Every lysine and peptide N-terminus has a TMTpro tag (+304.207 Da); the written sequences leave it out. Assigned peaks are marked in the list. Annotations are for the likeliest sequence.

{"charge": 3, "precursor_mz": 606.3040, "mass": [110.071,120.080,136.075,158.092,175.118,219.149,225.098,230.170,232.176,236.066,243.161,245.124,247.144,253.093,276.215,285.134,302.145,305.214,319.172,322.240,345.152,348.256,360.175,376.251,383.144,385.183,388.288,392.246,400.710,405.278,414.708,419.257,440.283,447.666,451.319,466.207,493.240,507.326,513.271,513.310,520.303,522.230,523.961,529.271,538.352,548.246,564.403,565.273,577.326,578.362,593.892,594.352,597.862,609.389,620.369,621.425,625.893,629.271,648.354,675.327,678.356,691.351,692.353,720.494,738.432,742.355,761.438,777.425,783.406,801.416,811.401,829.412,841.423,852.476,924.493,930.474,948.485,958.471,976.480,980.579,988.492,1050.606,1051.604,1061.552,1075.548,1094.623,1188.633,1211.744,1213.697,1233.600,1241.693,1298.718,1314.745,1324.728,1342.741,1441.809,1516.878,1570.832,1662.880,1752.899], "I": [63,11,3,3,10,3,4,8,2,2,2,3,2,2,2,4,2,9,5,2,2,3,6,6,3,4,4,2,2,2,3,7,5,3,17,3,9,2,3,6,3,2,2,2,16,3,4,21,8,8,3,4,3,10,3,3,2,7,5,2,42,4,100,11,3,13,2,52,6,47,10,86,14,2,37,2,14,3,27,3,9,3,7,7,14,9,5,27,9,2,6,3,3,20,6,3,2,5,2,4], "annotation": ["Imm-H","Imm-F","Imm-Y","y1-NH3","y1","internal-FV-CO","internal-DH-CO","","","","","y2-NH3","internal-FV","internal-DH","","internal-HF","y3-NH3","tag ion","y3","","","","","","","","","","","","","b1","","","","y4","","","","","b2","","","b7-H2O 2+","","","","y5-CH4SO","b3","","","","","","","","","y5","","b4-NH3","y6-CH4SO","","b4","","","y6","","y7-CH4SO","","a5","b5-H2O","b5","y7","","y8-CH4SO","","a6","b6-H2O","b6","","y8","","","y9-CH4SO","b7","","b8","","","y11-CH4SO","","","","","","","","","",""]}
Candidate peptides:
1. NTGDHFVLYM(ox)GSR, 99%
Molecular formula: C73[13C]7H122N20[15N]2O24S
Explained intensity: 68%
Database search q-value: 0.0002
Precursor neutral mass: 1815.890 Da

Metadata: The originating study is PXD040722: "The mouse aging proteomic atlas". Origin (species): Mus musculus. Sample details: strain: C57BL/6J; genotype: wild type; mixed in run: ages 6, 15, 24 and 30 months. Protease used: trypsin. The instrument in this experiment was Orbitrap Fusion Lumos.